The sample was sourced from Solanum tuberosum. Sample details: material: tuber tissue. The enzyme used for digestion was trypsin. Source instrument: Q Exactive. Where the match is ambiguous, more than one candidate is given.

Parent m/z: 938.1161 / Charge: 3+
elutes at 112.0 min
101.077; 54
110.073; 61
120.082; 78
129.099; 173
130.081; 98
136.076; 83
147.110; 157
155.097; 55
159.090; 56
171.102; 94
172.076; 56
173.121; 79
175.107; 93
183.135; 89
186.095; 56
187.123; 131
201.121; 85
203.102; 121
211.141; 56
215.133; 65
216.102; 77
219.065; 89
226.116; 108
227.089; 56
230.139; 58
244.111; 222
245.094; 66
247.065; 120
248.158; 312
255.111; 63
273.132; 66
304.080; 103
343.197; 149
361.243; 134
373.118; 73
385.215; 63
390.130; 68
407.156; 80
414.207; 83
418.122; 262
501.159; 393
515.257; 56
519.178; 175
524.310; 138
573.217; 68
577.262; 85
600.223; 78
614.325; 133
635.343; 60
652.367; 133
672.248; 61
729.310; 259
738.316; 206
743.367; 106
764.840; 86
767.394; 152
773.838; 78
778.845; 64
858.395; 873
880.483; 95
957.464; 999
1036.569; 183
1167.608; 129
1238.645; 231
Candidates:
* RQETVEDVPC[+45.9877]GNTVAMVGLDQYITK (0.99)
Mods: methylthio (MMTS) blocking on C10
Elemental formula: C118H194N32O41S3
Error: +0.8 ppm
Bond coverage: 17 of 24
Protein: Tr-type G domain-containing protein (KY290_033912, A0ABQ7U3L4)
Position in protein: 439-463
Annotation:
* 136.08 = immonium Y
* 147.11 = y1
* 248.16 = y2
* 304.08 = internal PC[+45.9877]G
* 361.24 = y3
* 407.16 = internal DQY
* 414.21 = b3
* 418.12 = internal PC[+45.9877]GN
* 515.26 = b4
* 524.31 = y4
* 614.33 = b5
* 635.34 = y5-NH3
* 652.37 = y5
* 729.31 = b13-H2O(2+)
* 738.32 = b13(2+)
* 743.37 = b6
* 767.39 = y6
* 778.85 = b14-H2O(2+)
* 858.40 = b7
* 880.48 = y7
* 957.46 = b8
* 1036.57 = y9
* 1167.61 = y10
* 1238.65 = y11